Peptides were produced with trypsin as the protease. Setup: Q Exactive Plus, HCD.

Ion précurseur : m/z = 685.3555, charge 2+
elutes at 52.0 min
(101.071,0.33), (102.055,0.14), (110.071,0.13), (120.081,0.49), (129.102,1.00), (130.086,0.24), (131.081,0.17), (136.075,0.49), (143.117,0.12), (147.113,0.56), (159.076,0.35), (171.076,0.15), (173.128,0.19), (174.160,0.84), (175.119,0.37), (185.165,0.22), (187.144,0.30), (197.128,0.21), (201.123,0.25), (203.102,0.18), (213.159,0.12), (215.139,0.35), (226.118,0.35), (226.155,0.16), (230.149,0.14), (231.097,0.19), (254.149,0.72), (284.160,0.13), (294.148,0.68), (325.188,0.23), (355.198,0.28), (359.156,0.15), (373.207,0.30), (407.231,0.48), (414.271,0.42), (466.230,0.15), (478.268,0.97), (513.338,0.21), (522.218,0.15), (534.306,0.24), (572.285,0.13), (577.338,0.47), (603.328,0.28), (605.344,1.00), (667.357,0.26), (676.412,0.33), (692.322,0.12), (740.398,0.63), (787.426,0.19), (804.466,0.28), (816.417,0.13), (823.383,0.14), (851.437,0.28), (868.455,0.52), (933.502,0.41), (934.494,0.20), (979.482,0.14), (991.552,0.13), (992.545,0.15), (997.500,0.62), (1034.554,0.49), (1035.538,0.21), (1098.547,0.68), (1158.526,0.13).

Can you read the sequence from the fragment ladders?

Precursor record: m/z 685.3555 | charge 2+ | neutral mass 1368.696 Da.

y ladder (C-terminus first), start = water + proton (19.018):
y1 147.113: +128.095 = K
y2 294.148: +147.035 = M(+15.99)
y3 407.231: +113.083 = L/I
y4 478.268: +71.037 = A
y5 577.338: +99.070 = V
y6 740.398: +163.060 = Y
y7 868.455: +128.057 = Q
y8 997.500: +129.045 = E
y9 1098.547: +101.047 = T
Intact peptide (MH+) less the final y ion: 271.16 = a gap, not read here

With a proton (1.007) as the starting point, the b ladder from the N-terminus reads:
b2 159.076: +158.069 = tentatively A + S, or G + T, order unknown
b4 373.207: +214.131 = tentatively L/I + T, order unknown

Given the precursor mass, the b ion at 159.076 and the y ion at 1098.547 break bonds that are 113.09 apart: L/I

Result: <gap 158.069>LTEQYVALM[Oxidation]K, incomplete where a mass is shown. Each L may be isoleucine.

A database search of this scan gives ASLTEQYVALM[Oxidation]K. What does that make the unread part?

158.069: AS, 158.069 by calculation
Whole peptide: calculated 1368.696 Da, measured 1368.696.

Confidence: 0.99
Fragment annotation:
101.071 → imm. Q
102.055 → imm. E
129.102 → y1-H2O
130.086 → y1-NH3
131.081 → a2
136.075 → imm. Y
147.113 → y1
159.076 → b2
173.128 → internal SL-CO
187.144 → internal LT-CO
197.128 → internal LT-H2O
201.123 → internal SL
203.102 → internal TE-CO
215.139 → internal LT
230.149 → y2-CH4SO
231.097 → internal TE
254.149 → b3-H2O
294.148 → y2
355.198 → b4-H2O
359.156 → internal TEQ
373.207 → b4
407.231 → y3
414.271 → y4-CH4SO
478.268 → y4
513.338 → y5-CH4SO
522.218 → internal TEQY
577.338 → y5
740.398 → y6
851.437 → y7-NH3
868.455 → y7
933.502 → y8-CH4SO
979.482 → y8-H2O
997.500 → y8
1034.554 → y9-CH4SO
1098.547 → y9